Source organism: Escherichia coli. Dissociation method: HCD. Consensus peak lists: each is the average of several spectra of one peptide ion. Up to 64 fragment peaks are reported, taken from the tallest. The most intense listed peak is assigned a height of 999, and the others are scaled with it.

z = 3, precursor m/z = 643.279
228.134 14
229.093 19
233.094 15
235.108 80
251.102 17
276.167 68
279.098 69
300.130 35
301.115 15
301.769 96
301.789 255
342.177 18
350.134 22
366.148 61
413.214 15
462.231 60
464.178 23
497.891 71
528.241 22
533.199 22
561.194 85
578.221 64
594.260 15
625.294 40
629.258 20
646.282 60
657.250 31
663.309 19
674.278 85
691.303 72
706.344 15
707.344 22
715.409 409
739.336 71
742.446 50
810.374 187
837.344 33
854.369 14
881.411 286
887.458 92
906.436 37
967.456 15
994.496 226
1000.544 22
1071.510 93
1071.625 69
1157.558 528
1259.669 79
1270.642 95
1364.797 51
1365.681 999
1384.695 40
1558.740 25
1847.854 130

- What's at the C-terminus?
  Arginine (R).

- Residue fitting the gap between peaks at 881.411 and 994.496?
  Observed difference: 113.085. Matching residue: leucine or isoleucine (L/I). Residue mass: 113.084.

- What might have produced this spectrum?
  YDANNIY(ph)LAANYGETR - secure, 99%

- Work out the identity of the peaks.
  251.102 = a2, 276.167 = y2, 279.098 = b2, 300.130 = int. ANN, 301.115 = int. DAN, 342.177 = int. NNI, 350.134 = b3, 413.214 = int. ANNI, 462.231 = y4, 464.178 = b4, 561.194 = b5-NH3, 578.221 = b5, 625.294 = y5, 663.309 = a6, 674.278 = b6-NH3, 691.303 = b6, 739.336 = y6, 810.374 = y7, 881.411 = y8, 994.496 = y9

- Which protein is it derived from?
  Outer membrane porin F (ompF, P02931), residues 242 to 257.

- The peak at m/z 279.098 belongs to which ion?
  The ion observed at m/z 279.098 is b2. It represents the first 2 residues (YD), charge 1+.

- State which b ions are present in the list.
  b2, b3, b4, b5 and b6.